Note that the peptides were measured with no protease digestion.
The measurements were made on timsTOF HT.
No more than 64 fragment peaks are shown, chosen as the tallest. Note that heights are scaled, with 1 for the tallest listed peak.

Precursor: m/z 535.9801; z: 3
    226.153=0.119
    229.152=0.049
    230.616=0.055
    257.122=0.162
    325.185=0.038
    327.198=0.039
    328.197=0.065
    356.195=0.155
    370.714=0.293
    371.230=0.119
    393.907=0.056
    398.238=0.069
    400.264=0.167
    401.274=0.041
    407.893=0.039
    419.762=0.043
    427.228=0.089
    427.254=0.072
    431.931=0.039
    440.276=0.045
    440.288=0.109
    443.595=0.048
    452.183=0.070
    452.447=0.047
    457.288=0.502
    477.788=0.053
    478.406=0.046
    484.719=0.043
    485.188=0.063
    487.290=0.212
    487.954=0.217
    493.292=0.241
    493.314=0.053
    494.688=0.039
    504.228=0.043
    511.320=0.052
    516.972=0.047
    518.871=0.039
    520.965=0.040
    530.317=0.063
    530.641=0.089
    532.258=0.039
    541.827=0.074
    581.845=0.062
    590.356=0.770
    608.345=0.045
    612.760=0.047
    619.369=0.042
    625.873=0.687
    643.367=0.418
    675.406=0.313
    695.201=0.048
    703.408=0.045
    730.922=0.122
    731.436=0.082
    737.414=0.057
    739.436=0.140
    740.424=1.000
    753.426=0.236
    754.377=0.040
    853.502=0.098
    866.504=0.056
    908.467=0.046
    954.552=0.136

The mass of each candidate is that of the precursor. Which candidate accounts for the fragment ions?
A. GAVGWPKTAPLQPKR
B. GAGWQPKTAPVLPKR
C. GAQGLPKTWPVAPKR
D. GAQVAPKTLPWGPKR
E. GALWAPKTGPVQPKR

The answer is D.

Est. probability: 99%
Marked peaks:
  226.153 int PK
  257.122 b3
  328.197 a4
  356.195 b4
  370.714 y6(2+)
  398.238 int APKT
  400.264 y3
  427.228 b5
  427.254 y7(2+)
  440.288 int PKTL
  457.288 y4
  493.292 y13(3+)
  516.972 y14(3+)
  541.827 y9(2+)
  581.845 y10-NH3(2+)
  590.356 y10(2+)
  625.873 y11(2+)
  643.367 y5
  675.406 y12(2+)
  730.922 y13-NH3(2+)
  739.436 y13(2+)
  740.424 y6
  753.426 b8
  853.502 y7
  866.504 b9
  954.552 y8